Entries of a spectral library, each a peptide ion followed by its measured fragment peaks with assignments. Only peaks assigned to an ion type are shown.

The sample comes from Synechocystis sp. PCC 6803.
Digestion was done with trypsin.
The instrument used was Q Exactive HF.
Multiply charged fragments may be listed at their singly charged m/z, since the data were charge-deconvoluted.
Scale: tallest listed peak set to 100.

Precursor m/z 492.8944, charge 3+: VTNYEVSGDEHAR
102.055=6.3 immonium E
136.076=43.5 immonium Y
173.128=41.2 a2
175.119=9.5 y1
183.113=10.1 b2-H2O
201.123=34.3 b2
216.098=23.4 int. TN
246.156=6.0 y2
250.118=37.7 int. NY-CO
265.118=8.0 int. YE-CO
278.113=22.0 int. NY
293.112=22.8 int. YE
297.155=5.7 b3-H2O
379.161=7.4 int. TNY
383.214=12.3 y3
386.172=11.8 y7++
407.155=16.1 int. NYE
512.257=17.5 y4
684.305=29.1 y6
771.337=100.0 y7
870.405=60.7 y8
999.447=31.8 y9
Confidence in the match: very strong